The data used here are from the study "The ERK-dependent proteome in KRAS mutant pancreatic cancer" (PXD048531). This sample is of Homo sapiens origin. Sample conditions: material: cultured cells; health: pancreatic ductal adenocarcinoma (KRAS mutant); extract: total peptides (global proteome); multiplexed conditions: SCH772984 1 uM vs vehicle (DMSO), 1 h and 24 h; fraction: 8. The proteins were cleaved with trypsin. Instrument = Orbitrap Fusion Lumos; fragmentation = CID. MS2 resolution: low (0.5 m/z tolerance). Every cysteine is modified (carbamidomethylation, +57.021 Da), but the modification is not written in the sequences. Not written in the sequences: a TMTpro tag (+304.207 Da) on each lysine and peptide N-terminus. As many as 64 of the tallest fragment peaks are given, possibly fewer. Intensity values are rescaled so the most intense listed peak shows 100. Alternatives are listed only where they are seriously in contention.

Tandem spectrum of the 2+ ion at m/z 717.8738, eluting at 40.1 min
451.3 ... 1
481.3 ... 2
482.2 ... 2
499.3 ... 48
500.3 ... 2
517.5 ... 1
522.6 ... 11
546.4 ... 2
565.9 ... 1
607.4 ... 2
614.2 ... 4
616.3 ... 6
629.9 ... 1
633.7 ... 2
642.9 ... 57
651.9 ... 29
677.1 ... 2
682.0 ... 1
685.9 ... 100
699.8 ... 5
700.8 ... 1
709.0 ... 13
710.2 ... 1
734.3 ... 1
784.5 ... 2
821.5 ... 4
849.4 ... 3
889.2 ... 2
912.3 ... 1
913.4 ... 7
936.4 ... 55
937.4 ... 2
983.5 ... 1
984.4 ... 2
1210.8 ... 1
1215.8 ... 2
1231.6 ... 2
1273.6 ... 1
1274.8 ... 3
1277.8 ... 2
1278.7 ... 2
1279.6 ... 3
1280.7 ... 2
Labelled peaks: y_5 = 499.3 | y_6 = 614.2 | b_6 = 821.5 | b_7 = 936.4 | y_5-NH3 = 482.2 | a_11 = 1274.8 | precursor-H2O++ = 709.0 | y_5 iso1 = 500.3 | b_7 iso1 = 937.4
Match: GIASTSDPPTAN
Match probability: 99%
Chemical formula: C54[13C]7H100N14[15N]2O23
Matched intensity: 34%
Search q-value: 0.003
Source protein: Nucleoprotein TPR (TPR, P12270)
Observed mass: 1433.733 Da
Peptide ends: one end was not made by the enzyme